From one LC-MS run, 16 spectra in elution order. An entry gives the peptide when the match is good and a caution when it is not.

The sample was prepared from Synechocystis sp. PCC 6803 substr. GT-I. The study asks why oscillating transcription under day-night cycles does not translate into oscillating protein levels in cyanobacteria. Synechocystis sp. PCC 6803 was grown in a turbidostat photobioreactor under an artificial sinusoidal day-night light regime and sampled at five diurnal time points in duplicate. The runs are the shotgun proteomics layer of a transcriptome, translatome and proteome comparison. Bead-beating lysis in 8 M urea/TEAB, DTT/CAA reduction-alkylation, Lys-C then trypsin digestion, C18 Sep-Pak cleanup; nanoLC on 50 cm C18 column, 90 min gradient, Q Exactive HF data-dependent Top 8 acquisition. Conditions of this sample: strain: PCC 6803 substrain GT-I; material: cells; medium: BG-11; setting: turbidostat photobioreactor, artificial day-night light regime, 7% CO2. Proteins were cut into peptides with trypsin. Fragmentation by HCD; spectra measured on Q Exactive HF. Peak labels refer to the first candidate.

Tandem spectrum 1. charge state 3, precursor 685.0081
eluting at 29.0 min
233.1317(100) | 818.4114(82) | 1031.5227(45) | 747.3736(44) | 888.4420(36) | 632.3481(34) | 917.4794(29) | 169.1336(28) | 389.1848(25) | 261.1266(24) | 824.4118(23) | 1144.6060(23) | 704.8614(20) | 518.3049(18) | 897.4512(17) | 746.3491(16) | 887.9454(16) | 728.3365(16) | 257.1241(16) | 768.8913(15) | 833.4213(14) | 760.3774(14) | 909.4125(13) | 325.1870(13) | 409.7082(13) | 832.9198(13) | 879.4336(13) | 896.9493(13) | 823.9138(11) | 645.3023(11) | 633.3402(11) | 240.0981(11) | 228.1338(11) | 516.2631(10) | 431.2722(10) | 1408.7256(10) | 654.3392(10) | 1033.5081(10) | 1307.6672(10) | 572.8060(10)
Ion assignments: 431.2722 y4 | 518.3049 y5 | 632.3481 y6 | 747.3736 y7 | 818.4114 y8 | 409.7082 y8++ | 917.4794 y9 | 1031.5227 y10 | 516.2631 y10++ | 1144.6060 y11 | 572.8060 y11++ | 1307.6672 y12 | 654.3392 y12++ | 1408.7256 y13 | 704.8614 y13++ | 768.8913 y14++ | 832.9198 y15++ | 896.9493 y16++ | 261.1266 b2 | 389.1848 b3 | 645.3023 b5 | 746.3491 b6 | 909.4125 b7 | 760.3774 y14-NH3++ | 823.9138 y15-H2O++ | 824.4118 y15-NH3++ | 887.9454 y16-H2O++ | 888.4420 y16-NH3++ | 325.1870 b3-CH4SO | 728.3365 b6-H2O | 233.1317 a2 | 228.1338 int(LN) | 257.1241 int(QQ) | 833.4213 y15++ 13C | 897.4512 y16++ 13C
Possible sequences: {"M(ox)IQQQTYLNVADNSGARK": "very strong"}
Bond coverage: 13 of 17 | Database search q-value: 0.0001

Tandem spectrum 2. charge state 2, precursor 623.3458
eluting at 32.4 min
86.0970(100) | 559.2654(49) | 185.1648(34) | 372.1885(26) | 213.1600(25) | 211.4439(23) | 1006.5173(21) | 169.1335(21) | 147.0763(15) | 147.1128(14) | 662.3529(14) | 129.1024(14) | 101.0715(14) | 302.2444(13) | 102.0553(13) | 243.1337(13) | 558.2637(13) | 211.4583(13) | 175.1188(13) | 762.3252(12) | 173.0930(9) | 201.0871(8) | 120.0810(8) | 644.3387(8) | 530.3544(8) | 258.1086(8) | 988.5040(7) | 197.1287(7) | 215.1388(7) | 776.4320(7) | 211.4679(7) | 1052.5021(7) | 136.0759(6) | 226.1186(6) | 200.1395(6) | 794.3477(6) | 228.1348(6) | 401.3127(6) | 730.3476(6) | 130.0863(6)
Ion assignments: 147.0763 y1 | 372.1885 y3 | 776.4320 y6 | 213.1600 b2 | 258.1086 y2-NH3 | 185.1648 a2 | 86.0970 L/I immonium | 101.0715 Q immonium | 102.0553 E immonium | 136.0759 Y immonium
Possible sequences: {"IVEQYKLPQQ": "strong"}
Bond coverage: 4 of 9 | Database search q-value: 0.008

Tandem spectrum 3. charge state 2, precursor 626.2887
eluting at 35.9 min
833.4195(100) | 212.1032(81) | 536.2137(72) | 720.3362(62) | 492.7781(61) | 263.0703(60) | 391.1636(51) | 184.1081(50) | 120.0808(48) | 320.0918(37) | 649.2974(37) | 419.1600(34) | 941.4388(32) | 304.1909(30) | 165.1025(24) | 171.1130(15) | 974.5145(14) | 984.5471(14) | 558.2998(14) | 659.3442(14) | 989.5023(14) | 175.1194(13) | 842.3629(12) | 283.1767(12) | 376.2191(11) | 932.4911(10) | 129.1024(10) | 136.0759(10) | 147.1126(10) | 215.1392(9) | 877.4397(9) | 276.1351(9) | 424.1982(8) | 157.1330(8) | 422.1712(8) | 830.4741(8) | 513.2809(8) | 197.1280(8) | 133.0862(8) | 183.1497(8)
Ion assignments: 147.1126 y1 | 422.1712 y3 | 536.2137 y5 | 649.2974 y6 | 720.3362 y7 | 833.4195 y8 | 932.4911 y9 | 989.5023 y10 | 263.0703 b2 | 320.0918 b3 | 419.1600 b4 | 129.1024 y1-H2O | 391.1636 a4 | 171.1130 int(IG)
Possible sequences: {"M(ox)DGVLAIGGC(cam)DK": "very strong"}
Bond coverage: 8 of 11 | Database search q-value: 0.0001

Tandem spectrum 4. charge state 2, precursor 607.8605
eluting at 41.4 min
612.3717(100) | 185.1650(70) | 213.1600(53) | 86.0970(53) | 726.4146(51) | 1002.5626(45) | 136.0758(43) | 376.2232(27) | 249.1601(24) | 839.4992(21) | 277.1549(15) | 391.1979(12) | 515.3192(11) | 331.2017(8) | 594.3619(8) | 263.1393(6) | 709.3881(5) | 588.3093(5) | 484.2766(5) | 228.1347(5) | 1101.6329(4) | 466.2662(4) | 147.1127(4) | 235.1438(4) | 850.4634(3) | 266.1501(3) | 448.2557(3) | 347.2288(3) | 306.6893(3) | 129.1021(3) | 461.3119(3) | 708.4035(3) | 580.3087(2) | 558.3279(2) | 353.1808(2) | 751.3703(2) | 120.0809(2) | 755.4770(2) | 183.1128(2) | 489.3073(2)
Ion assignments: 147.1127 y1 | 347.2288 y3 | 515.3192 y5 | 612.3717 y6 | 306.6893 y6++ | 726.4146 y7 | 839.4992 y8 | 1002.5626 y9 | 1101.6329 y10 | 213.1600 b2 | 376.2232 b3 | 489.3073 b4 | 129.1021 y1-H2O | 249.1601 y5-H2O++ | 594.3619 y6-H2O | 708.4035 y7-H2O | 709.3881 y7-NH3 | 185.1650 a2 | 461.3119 a4 | 228.1347 int(LN) | 235.1438 int(VY-CO) | 263.1393 int(VY) | 266.1501 int(PPA) | 277.1549 int(YL) | 353.1808 int(PPAS) | 391.1979 int(YLN) | 466.2662 int(PPASI) | 86.0970 L/I immonium | 136.0758 Y immonium
Possible sequences: {"IVYLNPPASIK": "very strong"}
Bond coverage: 8 of 10 | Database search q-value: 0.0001

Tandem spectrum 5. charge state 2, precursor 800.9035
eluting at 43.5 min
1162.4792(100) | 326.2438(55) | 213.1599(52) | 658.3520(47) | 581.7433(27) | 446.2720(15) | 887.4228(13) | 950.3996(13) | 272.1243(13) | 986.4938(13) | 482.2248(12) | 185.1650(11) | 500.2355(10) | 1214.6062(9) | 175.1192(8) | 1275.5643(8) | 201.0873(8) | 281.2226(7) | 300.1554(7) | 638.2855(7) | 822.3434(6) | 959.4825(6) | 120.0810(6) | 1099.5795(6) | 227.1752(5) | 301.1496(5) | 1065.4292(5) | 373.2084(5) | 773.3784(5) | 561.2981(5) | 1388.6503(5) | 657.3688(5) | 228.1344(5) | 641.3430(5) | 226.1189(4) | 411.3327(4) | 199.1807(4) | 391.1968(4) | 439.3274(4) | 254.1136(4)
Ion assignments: 175.1192 y1 | 822.3434 y7 | 950.3996 y9 | 1065.4292 y10 | 1162.4792 y11 | 581.7433 y11++ | 1275.5643 y12 | 638.2855 y12++ | 1388.6503 y13 | 213.1599 b2 | 326.2438 b3 | 439.3274 b4 | 1214.6062 b12 | 185.1650 a2 | 411.3327 a4 | 199.1807 int(LL-CO) | 227.1752 int(LL)
Possible sequences: {"VLLLPDGASSC(cam)TPDR": "very strong"}
Bond coverage: 8 of 14 | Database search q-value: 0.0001

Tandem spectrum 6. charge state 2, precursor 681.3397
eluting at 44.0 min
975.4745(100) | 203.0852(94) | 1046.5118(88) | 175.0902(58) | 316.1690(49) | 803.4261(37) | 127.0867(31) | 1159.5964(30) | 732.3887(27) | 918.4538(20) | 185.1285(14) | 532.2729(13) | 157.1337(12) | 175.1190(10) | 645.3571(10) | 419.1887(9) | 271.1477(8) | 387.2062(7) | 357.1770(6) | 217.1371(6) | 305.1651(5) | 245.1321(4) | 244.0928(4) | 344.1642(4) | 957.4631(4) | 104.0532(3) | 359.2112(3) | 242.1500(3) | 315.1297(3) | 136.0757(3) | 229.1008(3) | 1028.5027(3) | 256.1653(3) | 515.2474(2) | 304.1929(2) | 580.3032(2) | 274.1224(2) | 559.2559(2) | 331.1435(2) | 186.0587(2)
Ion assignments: 175.1190 y1 | 1046.5118 y10 | 1159.5964 y11 | 580.3032 y11++ | 203.0852 b2 | 316.1690 b3 | 1028.5027 y10-H2O | 515.2474 y10-NH3++ | 175.0902 a2 | 217.1371 int(MI-CO) | 245.1321 int(MI) | 357.1770 int(PSTA) | 104.0532 M immonium
Possible sequences: {"AMIDPSTADITAR": "strong"}
Bond coverage: 3 of 12 | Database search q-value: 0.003

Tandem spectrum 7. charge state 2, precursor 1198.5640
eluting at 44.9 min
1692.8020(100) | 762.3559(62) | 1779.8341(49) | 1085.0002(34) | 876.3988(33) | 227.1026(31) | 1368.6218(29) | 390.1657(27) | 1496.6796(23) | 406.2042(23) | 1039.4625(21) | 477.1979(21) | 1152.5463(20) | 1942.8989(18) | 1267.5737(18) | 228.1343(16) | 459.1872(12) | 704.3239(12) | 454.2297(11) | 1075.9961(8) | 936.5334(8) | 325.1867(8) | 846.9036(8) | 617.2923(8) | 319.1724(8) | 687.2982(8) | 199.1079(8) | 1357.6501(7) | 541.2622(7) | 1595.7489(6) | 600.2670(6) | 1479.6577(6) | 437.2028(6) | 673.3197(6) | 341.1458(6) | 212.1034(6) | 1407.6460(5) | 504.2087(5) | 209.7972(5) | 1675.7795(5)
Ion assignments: 319.1724 y3 | 406.2042 y4 | 762.3559 y7 | 876.3988 y8 | 1039.4625 y9 | 1152.5463 y10 | 1267.5737 y11 | 1368.6218 y12 | 1496.6796 y13 | 1595.7489 y14 | 1692.8020 y15 | 846.9036 y15++ | 1779.8341 y16 | 1942.8989 y17 | 1085.0002 y19++ | 228.1343 b2 | 325.1867 b3 | 454.2297 b4 | 617.2923 b5 | 704.3239 b6 | 1479.6577 y13-NH3 | 1675.7795 y15-NH3 | 1075.9961 y19-H2O++ | 437.2028 b4-NH3 | 600.2670 b5-NH3 | 687.2982 b6-NH3 | 199.1079 int(PE-CO) | 212.1034 int(NP) | 227.1026 int(PE) | 341.1458 int(NPE) | 390.1657 int(PEY) | 477.1979 int(PEYS) | 504.2087 int(NPEY) | 541.2622 int(PVQTD) | 673.3197 int(PEYSPV)
Possible sequences: {"INPEYSPVQTDLYNPC(cam)VSGSR": "very strong"}
Bond coverage: 15 of 20 | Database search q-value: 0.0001

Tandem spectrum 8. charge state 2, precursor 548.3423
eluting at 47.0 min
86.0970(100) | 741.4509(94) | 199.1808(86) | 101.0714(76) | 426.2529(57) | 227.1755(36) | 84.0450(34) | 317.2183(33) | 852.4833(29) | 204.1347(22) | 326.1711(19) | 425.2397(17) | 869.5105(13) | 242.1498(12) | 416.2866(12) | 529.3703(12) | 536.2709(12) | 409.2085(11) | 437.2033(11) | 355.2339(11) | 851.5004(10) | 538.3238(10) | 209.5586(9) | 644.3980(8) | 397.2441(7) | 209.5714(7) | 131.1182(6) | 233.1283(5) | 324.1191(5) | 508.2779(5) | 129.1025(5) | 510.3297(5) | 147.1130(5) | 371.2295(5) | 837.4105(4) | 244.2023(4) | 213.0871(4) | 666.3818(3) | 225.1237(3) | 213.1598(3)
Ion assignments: 147.1130 y1 | 204.1347 y2 | 317.2183 y3 | 416.2866 y4 | 529.3703 y5 | 644.3980 y6 | 741.4509 y7 | 371.2295 y7++ | 869.5105 y8 | 227.1755 b2 | 355.2339 b3 | 129.1025 y1-H2O | 851.5004 y8-H2O | 852.4833 y8-NH3 | 426.2529 y8-H2O++ | 199.1808 a2 | 213.0871 int(PD) | 213.1598 int(LV) | 242.1498 int(LQ) | 326.1711 int(PDL) | 425.2397 int(PDLV) | 538.3238 int(PDLVL) | 84.0450 Q-NH3 immonium | 86.0970 L/I immonium | 101.0714 Q immonium
Possible sequences: {"LLQPDLVLGK": "very strong"}
Bond coverage: 8 of 9 | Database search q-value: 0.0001

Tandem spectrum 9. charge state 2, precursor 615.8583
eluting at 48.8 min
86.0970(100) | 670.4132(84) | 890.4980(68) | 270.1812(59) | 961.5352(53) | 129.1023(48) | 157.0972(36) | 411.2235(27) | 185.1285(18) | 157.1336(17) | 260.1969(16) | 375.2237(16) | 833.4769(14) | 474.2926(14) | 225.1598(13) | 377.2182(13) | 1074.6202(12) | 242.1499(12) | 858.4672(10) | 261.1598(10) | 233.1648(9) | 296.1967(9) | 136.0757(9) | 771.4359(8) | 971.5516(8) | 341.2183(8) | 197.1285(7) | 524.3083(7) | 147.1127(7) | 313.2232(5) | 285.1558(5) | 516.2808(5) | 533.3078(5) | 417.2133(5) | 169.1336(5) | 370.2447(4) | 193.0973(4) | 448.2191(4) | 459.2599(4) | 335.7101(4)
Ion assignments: 147.1127 y1 | 260.1969 y2 | 375.2237 y3 | 474.2926 y4 | 670.4132 y6 | 335.7101 y6++ | 833.4769 y7 | 890.4980 y8 | 961.5352 y9 | 1074.6202 y10 | 157.0972 b2 | 270.1812 b3 | 341.2183 b4 | 129.1023 a2 | 313.2232 a4 | 157.1336 int(LA-CO) | 169.1336 int(PV-CO) | 185.1285 int(LA) | 197.1285 int(PV) | 242.1499 int(LAG) | 296.1967 int(PVV) | 411.2235 int(PVVD) | 417.2133 int(GYPV) | 459.2599 int(YPVV) | 524.3083 int(PVVDL) | 86.0970 L/I immonium | 136.0757 Y immonium
Possible sequences: {"GVLAGYPVVDLK": "very strong"}
Bond coverage: 9 of 11 | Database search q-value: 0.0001

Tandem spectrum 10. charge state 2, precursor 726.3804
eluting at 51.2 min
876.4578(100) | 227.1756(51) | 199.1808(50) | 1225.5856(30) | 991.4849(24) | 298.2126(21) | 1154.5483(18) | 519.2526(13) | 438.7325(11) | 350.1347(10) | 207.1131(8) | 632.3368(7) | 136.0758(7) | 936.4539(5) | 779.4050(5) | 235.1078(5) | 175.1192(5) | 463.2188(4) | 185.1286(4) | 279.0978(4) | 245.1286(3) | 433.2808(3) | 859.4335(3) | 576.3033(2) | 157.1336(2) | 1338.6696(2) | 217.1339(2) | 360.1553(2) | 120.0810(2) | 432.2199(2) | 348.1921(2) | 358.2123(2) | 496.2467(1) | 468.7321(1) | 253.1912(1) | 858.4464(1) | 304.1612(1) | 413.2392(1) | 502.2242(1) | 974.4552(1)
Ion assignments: 175.1192 y1 | 304.1612 y2 | 432.2199 y3 | 519.2526 y4 | 632.3368 y5 | 779.4050 y6 | 876.4578 y7 | 438.7325 y7++ | 991.4849 y8 | 496.2467 y8++ | 1154.5483 y9 | 1225.5856 y10 | 1338.6696 y11 | 227.1756 b2 | 298.2126 b3 | 576.3033 b5 | 502.2242 y4-NH3 | 858.4464 y7-H2O | 859.4335 y7-NH3 | 974.4552 y8-NH3 | 199.1808 a2 | 157.1336 int(LA-CO) | 185.1286 int(LA) | 207.1131 int(AY-CO) | 217.1339 int(PF-CO) | 235.1078 int(AY) | 245.1286 int(PF) | 279.0978 int(YD) | 348.1921 int(LAY) | 350.1347 int(AYD) | 358.2123 int(PFI) | 360.1553 int(DPF) | 463.2188 int(LAYD) | 120.0810 F immonium | 136.0758 Y immonium
Possible sequences: {"LLAYDPFISQER": "very strong"}
Bond coverage: 11 of 11 | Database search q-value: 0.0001

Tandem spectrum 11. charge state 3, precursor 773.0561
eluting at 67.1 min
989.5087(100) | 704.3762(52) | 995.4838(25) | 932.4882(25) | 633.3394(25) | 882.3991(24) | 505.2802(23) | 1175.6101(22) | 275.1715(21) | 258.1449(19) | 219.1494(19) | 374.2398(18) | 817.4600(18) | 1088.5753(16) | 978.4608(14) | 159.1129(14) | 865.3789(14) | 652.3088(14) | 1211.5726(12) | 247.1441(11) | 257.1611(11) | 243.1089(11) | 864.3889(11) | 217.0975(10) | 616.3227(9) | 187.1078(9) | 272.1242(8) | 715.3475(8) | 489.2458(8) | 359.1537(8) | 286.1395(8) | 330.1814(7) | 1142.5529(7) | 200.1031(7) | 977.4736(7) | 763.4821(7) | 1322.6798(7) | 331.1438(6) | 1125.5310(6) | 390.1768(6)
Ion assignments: 275.1715 y2 | 374.2398 y3 | 505.2802 y4 | 633.3394 y5 | 704.3762 y6 | 817.4600 y7 | 932.4882 y8 | 989.5087 y9 | 1088.5753 y10 | 1175.6101 y11 | 1322.6798 y12 | 247.1441 b2 | 489.2458 b4 | 652.3088 b5 | 882.3991 b7 | 995.4838 b8 | 1142.5529 b9 | 257.1611 y2-H2O | 258.1449 y2-NH3 | 864.3889 b7-H2O | 865.3789 b7-NH3 | 977.4736 b8-H2O | 978.4608 b8-NH3 | 1125.5310 b9-NH3 | 1211.5726 b10-H2O | 219.1494 a2 | 159.1129 int(SV-CO) | 187.1078 int(SV) | 200.1031 int(AQ) | 243.1089 int(NQ) | 272.1242 int(VGD) | 286.1395 int(GDL) | 331.1438 int(AQM) | 359.1537 int(SVGD) | 390.1768 int(FNQ)
Possible sequences: {"VFNQYTELFSVGDLAQMVQK": "very strong"}
Bond coverage: 15 of 19 | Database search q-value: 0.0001

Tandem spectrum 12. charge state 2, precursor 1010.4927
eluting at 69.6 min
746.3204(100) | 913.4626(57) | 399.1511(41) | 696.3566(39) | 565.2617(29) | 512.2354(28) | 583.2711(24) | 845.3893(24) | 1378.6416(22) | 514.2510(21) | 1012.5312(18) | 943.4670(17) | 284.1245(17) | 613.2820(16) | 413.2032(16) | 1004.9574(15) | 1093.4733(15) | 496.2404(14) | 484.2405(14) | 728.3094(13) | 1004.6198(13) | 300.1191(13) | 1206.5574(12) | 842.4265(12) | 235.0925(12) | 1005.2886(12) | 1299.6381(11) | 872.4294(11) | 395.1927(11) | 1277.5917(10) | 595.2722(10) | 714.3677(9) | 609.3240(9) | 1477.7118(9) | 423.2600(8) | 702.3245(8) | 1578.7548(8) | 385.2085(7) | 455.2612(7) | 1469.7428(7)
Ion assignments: 1093.4733 y9 | 1206.5574 y10 | 1277.5917 y11 | 1378.6416 y12 | 1477.7118 y13 | 1578.7548 y14 | 595.2722 y10-NH3++
Possible sequences: {"ELAQTVTAIADELMEEEK": "strong"}
Bond coverage: 6 of 17 | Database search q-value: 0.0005

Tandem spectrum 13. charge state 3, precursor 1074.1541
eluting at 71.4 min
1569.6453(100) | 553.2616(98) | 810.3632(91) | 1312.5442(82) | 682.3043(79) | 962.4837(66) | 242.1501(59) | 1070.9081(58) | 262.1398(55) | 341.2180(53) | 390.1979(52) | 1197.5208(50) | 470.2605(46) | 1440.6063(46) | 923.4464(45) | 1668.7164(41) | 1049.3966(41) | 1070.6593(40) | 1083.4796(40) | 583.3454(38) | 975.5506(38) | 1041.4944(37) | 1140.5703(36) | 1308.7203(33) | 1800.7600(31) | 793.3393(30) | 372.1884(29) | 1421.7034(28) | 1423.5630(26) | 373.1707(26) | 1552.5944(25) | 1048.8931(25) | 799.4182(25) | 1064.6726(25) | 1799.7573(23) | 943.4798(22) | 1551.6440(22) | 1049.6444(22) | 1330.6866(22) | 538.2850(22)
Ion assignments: 262.1398 y2 | 390.1979 y3 | 553.2616 y4 | 682.3043 y5 | 810.3632 y6 | 923.4464 y7 | 1083.4796 y8 | 1197.5208 y9 | 1312.5442 y10 | 1440.6063 y11 | 1569.6453 y12 | 1668.7164 y13 | 1799.7573 y14 | 242.1501 b3 | 341.2180 b4 | 470.2605 b5 | 583.3454 b6 | 799.4182 b8 | 962.4837 b9 | 1421.7034 b13 | 372.1884 y3-H2O | 373.1707 y3-NH3 | 793.3393 y6-NH3 | 1551.6440 y12-H2O | 1800.7600 y14 13C
Possible sequences: {"AGLVEITDYLSC(cam)VMVEQDNC(cam)IQEYQDK": "very strong"}
Bond coverage: 19 of 26 | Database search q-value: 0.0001

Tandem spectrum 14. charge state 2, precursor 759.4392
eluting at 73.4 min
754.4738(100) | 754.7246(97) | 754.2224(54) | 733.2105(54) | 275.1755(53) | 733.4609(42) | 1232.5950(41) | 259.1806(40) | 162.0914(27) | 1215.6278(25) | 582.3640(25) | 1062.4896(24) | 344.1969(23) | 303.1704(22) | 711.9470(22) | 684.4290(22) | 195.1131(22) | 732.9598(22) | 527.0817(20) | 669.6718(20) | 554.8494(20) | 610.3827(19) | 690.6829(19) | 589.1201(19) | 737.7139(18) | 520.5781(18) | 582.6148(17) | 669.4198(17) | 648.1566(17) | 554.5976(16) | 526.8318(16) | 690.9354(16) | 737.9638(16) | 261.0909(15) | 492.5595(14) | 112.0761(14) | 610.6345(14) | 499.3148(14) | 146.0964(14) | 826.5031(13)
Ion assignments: 826.5031 y8
Possible sequences: {"LFNLGFPADLLLGK": "weak"}

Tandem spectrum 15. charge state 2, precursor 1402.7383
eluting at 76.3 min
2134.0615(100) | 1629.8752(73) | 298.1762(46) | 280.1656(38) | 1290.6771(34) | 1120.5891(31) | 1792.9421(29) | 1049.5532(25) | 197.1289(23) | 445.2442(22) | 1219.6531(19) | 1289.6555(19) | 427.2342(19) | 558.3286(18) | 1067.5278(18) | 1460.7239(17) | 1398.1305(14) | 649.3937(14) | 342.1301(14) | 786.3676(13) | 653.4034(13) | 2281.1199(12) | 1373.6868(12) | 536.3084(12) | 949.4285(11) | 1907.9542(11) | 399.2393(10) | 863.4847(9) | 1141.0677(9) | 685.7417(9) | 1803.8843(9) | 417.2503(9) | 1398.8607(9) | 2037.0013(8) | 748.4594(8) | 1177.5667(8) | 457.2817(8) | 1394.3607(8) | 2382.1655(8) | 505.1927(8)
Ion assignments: 536.3084 y4 | 649.3937 y5 | 748.4594 y6 | 863.4847 y7 | 1049.5532 y9 | 1120.5891 y10 | 1219.6531 y11 | 1290.6771 y12 | 1629.8752 y15 | 1792.9421 y16 | 1907.9542 y17 | 2037.0013 y18 | 2134.0615 y19 | 1067.5278 y19++ | 2281.1199 y20 | 1141.0677 y20++ | 2382.1655 y21 | 1289.6555 y23++ | 653.4034 b6-H2O | 197.1289 int(PV) | 280.1656 int(PVT-H2O) | 298.1762 int(PVT) | 342.1301 int(PED) | 445.2442 int(PVTF) | 505.1927 int(PEDY)
Possible sequences: {"LIPVTFPEDYPLEAVAGEDVLFEIK": "very strong"}
Bond coverage: 16 of 24 | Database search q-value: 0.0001

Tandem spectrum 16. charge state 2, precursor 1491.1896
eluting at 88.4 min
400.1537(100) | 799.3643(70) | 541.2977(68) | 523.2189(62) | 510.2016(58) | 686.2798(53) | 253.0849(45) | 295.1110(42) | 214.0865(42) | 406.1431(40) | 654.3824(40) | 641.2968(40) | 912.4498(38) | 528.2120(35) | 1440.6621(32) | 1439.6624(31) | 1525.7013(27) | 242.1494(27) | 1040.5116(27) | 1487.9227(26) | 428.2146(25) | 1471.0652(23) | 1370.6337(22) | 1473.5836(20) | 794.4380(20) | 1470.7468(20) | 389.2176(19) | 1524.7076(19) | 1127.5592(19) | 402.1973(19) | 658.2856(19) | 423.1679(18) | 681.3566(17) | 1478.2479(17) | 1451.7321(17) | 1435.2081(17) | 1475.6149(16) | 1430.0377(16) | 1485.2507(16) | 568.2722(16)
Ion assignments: 253.0849 y2 | 400.1537 y3 | 528.2120 y4 | 641.2968 y5 | 1439.6624 y11 | 428.2146 b5 | 541.2977 b6 | 654.3824 b7 | 1127.5592 b12 | 1370.6337 b14 | 510.2016 y4-H2O | 794.4380 b9-H2O | 1524.7076 b16-H2O | 1525.7013 b16-NH3 | 242.1494 int(IQ) | 295.1110 int(FM(ox)) | 389.2176 int(IQF) | 423.1679 int(QFM(ox)) | 523.2189 int(PYFD) | 686.2798 int(PYFDY) | 799.3643 int(PYFDYI) | 1440.6621 y11 13C
Possible sequences: {"DAALGLLSAEDANETAPYFDYIIQFM(ox)S": "strong"}
Bond coverage: 10 of 26 | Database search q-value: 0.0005